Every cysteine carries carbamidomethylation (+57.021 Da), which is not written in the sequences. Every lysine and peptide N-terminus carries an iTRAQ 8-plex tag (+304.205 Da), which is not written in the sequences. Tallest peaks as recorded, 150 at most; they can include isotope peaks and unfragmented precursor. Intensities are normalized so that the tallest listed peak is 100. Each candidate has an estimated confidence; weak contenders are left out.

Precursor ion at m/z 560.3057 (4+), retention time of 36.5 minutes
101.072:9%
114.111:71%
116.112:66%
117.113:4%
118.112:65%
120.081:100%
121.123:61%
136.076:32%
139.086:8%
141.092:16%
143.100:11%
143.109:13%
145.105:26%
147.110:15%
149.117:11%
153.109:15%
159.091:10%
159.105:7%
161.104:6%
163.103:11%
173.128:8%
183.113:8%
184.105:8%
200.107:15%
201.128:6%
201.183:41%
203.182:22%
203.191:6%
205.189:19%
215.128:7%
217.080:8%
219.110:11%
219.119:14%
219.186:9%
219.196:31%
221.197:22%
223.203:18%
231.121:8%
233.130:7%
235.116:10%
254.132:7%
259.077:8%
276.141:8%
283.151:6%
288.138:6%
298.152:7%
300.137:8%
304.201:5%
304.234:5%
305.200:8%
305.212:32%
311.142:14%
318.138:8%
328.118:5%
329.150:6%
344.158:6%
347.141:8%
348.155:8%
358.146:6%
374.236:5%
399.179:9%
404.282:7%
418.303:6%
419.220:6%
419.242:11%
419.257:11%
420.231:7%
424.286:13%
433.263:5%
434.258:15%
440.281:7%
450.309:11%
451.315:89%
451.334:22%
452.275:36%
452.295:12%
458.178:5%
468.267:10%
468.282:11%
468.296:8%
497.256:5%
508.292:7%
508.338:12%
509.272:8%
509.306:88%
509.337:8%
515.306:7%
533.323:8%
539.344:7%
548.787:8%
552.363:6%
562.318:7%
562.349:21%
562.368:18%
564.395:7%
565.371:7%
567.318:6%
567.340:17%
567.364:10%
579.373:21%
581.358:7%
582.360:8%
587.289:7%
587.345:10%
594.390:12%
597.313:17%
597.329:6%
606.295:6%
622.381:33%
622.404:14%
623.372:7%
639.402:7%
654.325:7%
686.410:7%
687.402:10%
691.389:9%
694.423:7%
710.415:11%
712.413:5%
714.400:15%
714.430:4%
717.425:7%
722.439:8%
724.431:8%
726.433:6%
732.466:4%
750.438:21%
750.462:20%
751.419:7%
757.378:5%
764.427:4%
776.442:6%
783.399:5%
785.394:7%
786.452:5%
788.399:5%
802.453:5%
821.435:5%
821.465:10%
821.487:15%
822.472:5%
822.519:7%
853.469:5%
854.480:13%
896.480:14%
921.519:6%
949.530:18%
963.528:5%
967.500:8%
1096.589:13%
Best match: FGIQAQM(ox)VTTDFQK (99%)
Monoisotopic mass: 2237.1976 Da
Share of listed intensity explained: 34%
Bonds covered: 10 of 13
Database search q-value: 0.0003
Observed mass: 2237.194 Da
Fragment annotation: 451.315 -> y1, 579.373 -> y2, 726.433 -> y3, 452.275 -> b1, 509.306 -> b2, 622.381 -> b3, 750.438 -> b4, 821.487 -> b5, 949.530 -> b6, 1096.589 -> b7, 562.349 -> y2-NH3, 424.286 -> a1, 594.390 -> a3, 722.439 -> a4, 348.155 -> M(ox)VT internal, 305.212 -> cleaved tag, 114.111 -> reporter, 116.112 -> reporter, 117.113 -> reporter, 118.112 -> reporter, 121.123 -> reporter

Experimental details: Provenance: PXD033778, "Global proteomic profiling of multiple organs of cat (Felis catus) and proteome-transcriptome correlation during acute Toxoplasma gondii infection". The sample was sourced from Felis catus. Experimental condition: time: 7 days post-infection. The peptides result from digestion with trypsin. Tandem mass spectra were obtained on TripleTOF 5600.